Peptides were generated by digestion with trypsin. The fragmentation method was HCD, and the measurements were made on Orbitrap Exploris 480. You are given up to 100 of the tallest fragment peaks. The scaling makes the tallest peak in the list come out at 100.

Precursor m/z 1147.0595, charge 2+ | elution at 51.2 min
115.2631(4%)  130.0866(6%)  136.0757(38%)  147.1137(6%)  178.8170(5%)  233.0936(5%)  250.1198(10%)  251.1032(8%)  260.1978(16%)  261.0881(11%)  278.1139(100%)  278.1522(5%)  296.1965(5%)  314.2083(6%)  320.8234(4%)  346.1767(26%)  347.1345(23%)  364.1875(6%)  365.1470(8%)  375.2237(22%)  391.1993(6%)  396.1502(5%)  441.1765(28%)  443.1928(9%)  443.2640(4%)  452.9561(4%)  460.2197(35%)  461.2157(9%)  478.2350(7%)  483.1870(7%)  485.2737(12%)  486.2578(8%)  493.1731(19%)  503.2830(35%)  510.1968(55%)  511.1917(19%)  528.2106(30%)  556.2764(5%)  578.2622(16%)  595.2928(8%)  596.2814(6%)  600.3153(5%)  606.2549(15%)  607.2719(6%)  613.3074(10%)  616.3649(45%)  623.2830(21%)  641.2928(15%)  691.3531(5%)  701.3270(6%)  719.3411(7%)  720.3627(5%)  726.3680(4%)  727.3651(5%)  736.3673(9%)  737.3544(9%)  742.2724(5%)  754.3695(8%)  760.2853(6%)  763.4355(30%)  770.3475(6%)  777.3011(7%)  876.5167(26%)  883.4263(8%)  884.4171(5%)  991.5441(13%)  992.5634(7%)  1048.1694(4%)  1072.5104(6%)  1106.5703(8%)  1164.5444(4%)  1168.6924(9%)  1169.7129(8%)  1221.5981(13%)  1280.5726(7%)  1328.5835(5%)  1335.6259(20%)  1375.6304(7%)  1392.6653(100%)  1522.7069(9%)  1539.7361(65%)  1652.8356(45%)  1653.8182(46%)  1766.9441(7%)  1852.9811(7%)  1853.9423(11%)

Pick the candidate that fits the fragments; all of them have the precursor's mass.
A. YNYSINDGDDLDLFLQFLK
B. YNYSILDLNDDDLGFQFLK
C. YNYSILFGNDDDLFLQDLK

C: YNYSILFGNDDDLFLQDLK. Looking at matched b and y ions, we get 7 for A, 9 for B and 20 for C.

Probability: 0.99
Labelled peaks: y(1) = 147.1137, y(2) = 260.1978, y(3) = 375.2237, y(4) = 503.2830, y(5) = 616.3649, y(6) = 763.4355, y(7) = 876.5167, y(8) = 991.5441, y(9) = 1106.5703, y(10) = 1221.5981, y(11) = 1335.6259, y(12) = 1392.6653, y(13) = 1539.7361, y(14) = 1652.8356, b(2) = 278.1139, b(3) = 441.1765, b(4) = 528.2106, b(5) = 641.2928, b(6) = 754.3695, b(9) = 1072.5104, y(1)-NH3 = 130.0866, y(4)-H2O = 485.2737, y(4)-NH3 = 486.2578, y(12)-NH3 = 1375.6304, y(13)-NH3 = 1522.7069, b(2)-NH3 = 261.0881, b(4)-H2O = 510.1968, b(5)-H2O = 623.2830, b(6)-H2O = 736.3673, b(6)-NH3 = 737.3544, b(7)-H2O = 883.4263, b(7)-NH3 = 884.4171, a(2) = 250.1198, internal YS-H2O = 233.0936, internal YS = 251.1032, internal SIL-H2O = 296.1965, internal SIL = 314.2083, internal YSI-H2O = 346.1767, internal NYS-H2O = 347.1345, internal YSI = 364.1875, internal NYS = 365.1470, imm. Y = 136.0757